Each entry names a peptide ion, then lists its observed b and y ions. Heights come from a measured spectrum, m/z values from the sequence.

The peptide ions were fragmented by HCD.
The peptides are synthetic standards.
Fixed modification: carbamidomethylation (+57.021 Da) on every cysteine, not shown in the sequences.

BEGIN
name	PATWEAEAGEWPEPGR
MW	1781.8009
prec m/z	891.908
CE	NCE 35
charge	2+
m/z       Rel. Int. Ion
169.0972  766       b2
175.1190  374       y1
270.1448  788       b3
329.1932  999       y3
456.2242  150       b4
555.2885  590       y5
585.2667  89        b5
656.3038  128       b6
741.3679  444       y6
870.4105  106       y7
927.4319  399       y8
998.4690  526       y9
1127.5116 365       y10
1198.5487 613       y11
1327.5913 324       y12
1513.6707 216       y13
1614.7183 91        y14
END

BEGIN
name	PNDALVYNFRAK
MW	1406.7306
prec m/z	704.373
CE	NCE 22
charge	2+
m/z       Rel. Int. Ion
147.1128  87        y1
212.1030  240       b2
218.1499  83        y2
327.1299  423       b3
374.2510  66        y3
398.1670  495       b4
511.2511  621       b5
521.3195  138       y4
541.3113  82        y9^2
595.8013  72        b10^2
598.8248  144       y10^2
610.3195  576       b6
631.3198  322       b11^2
635.3624  328       y5
655.8462  299       y11^2
773.3828  148       b7
798.4257  999       y6
897.4941  844       y7
1010.5782 432       y8
1081.6152 283       y9
1190.5953 90        b10
1196.6422 236       y10
1310.6852 78        y11
END

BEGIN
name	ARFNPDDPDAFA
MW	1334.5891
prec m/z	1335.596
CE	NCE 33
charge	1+
m/z       Rel. Int. Ion
228.1455  14        b2
375.2139  10        b3
489.2568  35        b4
520.2402  17        y5
586.3096  4         b5
701.3365  191       b6
816.3635  999       b7
847.3469  23        y8
1028.4432 145       b9
1099.4803 8         b10
1246.5487 9         b11
1264.5593 26        y11
END

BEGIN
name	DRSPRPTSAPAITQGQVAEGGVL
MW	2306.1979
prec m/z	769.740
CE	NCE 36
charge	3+
m/z       Rel. Int. Ion
132.1019  184       y1
231.1703  117       y2
568.7940  400       b11^2
612.3212  57        b5
625.3360  587       b12^2
675.8599  381       b13^2
739.8892  290       b14^2
768.3999  207       b15^2
810.4217  76        b7
832.4291  999       b16^2
881.9634  238       b17^2
917.4819  116       b18^2
968.4908  147       b9
982.0032  237       b19^2
1010.5140 133       b20^2
1039.0247 375       b21^2
END

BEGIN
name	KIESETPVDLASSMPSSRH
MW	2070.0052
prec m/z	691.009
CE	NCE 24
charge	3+
m/z       Rel. Int. Ion
156.0768  100       y1
242.1863  41        b2
292.1510  228       y5^2
357.6712  52        y6^2
371.2289  47        b3
393.2056  32        b7^2
399.2099  18        y3
401.1872  44        y7^2
442.7398  21        b8^2
444.7032  87        y8^2
480.2218  52        y9^2
486.2419  45        y4
500.2533  193       b9^2
536.7639  55        y10^2
556.7953  285       b10^2
583.2947  999       y5
587.3035  36        b5
592.3139  254       b11^2
594.2773  24        y11^2
635.8299  40        b12^2
679.3459  107       b13^2
688.3512  160       b6
692.3379  51        y13^2
714.3351  156       y6
742.8618  33        y14^2
744.8661  23        b14^2
801.3672  189       y7
850.8990  43        y16^2
884.4724  48        b8
888.3992  280       y8
915.4203  136       y17^2
958.4751  46        b18^2
959.4363  147       y9
971.9624  90        y18^2
999.4993  217       b9
1112.5834 62        b10
1183.6205 34        b11
1270.6525 21        b12
END

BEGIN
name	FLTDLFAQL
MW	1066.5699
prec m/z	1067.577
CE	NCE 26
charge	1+
m/z       Rel. Int. Ion
260.1605  228       y2
261.1598  344       b2
331.1976  95        y3
362.2074  113       b3
477.2344  999       b4
478.2660  226       y4
590.3184  690       b5
591.3501  88        y5
737.3868  632       b6
807.4247  182       y7
808.4240  723       b7
936.4825  895       b8
END

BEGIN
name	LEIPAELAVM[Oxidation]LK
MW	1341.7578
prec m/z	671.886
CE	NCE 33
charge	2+
m/z       Rel. Int. Ion
147.1128  44        y1
243.1339  999       b2
260.1969  41        y2
356.2180  92        b3
407.2323  95        y3
453.2708  5         b4
494.2808  400       y9^2
506.3007  62        y4
524.3079  8         b5
550.8228  76        y10^2
577.3378  82        y5
653.3505  8         b6
690.4219  72        y6
819.4645  77        y7
890.5016  81        y8
987.5543  396       y9
1100.6384 28        y10
END

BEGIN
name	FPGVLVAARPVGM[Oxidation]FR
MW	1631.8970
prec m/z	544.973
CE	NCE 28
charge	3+
m/z       Rel. Int. Ion
175.1190  19        y1
245.1284  109       b2
302.1499  77        b3
361.6863  9         y6^2
401.2183  81        b4
439.7369  6         y7^2
456.2767  34        b9^2
475.2555  37        y8^2
510.7740  205       y9^2
514.3024  33        b5
560.3082  382       y10^2
613.3708  10        b6
616.8502  667       y11^2
656.3657  4         b13^2
666.3845  165       y12^2
684.4079  5         b7
694.8952  999       y13^2
722.3654  31        y6
743.4216  334       y14^2
END

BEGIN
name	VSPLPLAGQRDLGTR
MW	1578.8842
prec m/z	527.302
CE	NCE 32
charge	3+
m/z       Rel. Int. Ion
175.1190  14        y1
187.1077  52        b2
276.1666  1         y2
284.1605  4         b3
333.1881  3         y3
397.2445  4         b4
423.2330  1         y7^2
446.2722  70        y4
451.7438  14        y8^2
487.2623  50        y9^2
543.8044  40        y10^2
561.2991  7         y5
592.3307  999       y11^2
648.8727  74        y12^2
697.3992  429       y13^2
740.9152  67        y14^2
1183.6542 1         y11
END

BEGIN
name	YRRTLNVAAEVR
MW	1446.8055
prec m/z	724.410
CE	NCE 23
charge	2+
m/z       Rel. Int. Ion
175.1190  226       y1
274.1874  999       y2
320.1717  124       b2
476.2728  95        b3
564.8278  315       y10^2
972.5472  99        y9
1128.6484 118       y10
1174.6327 576       b10
1273.7012 82        b11
END

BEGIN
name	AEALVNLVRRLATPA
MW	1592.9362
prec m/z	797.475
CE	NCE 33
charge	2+
m/z       Rel. Int. Ion
187.1077  788       y2
201.0870  224       b2
272.1241  366       b3
288.1554  172       y3
385.2082  209       b4
561.8408  155       b10^2
653.9013  117       b12^2
697.4355  999       y13^2
704.4252  388       b13^2
752.9515  85        b14^2
761.9568  835       y14^2
END

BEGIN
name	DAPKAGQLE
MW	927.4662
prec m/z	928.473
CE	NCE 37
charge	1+
m/z       Rel. Int. Ion
148.0604  113       y1
187.0713  125       b2
261.1445  183       y2
284.1241  168       b3
412.2191  150       b4
483.2562  777       b5
517.2617  83        y5
540.2776  235       b6
645.3566  398       y6
668.3362  129       b7
742.4094  999       y7
813.4465  141       y8
END

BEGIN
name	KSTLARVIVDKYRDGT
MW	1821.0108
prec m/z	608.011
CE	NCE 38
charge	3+
m/z       Rel. Int. Ion
120.0655  41        y1
216.1343  36        b2
329.2057  37        b6^2
370.1903  14        y6^2
378.7400  22        b7^2
427.7038  9         y7^2
435.2820  15        b8^2
448.2150  38        y4
477.2380  7         y8^2
484.8162  7         b9^2
501.3031  13        b5
542.3297  7         b10^2
611.2784  116       y5
657.4042  15        b6
661.3647  20        y11^2
696.8834  96        y12^2
739.3734  439       y6
753.4254  159       y13^2
756.4727  17        b7
803.9492  383       y14^2
847.4652  999       y15^2
854.4003  155       y7
869.5567  43        b8
953.4687  106       y8
968.6251  9         b9
1066.5527 58        y9
1083.6521 32        b10
1165.6212 41        y10
END

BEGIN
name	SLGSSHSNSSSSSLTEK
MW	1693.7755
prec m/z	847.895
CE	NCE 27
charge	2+
m/z       Rel. Int. Ion
147.1128  192       y1
201.1234  97        b2
258.1448  184       b3
276.1554  190       y2
345.1768  23        b4
377.2031  374       y3
432.2089  23        b5
490.2871  85        y4
569.2678  278       b6
577.3192  97        y5
632.2942  391       y12^2
656.2998  170       b7
659.7971  14        b14^2
664.3512  69        y6
675.8102  255       y13^2
710.3210  98        b15^2
719.3262  246       y14^2
747.8370  999       y15^2
751.3832  104       y7
770.3428  99        b8
774.8423  17        b16^2
804.3790  104       y16^2
838.4153  176       y8
857.3748  109       b9
925.4473  195       y9
944.4068  58        b10
1031.4388 57        b11
1039.4902 272       y10
1118.4708 68        b12
1126.5222 598       y11
1205.5029 74        b13
1263.5812 188       y12
1318.5869 154       b14
1350.6132 86        y13
1419.6346 130       b15
1494.6666 88        y15
1548.6772 103       b16
END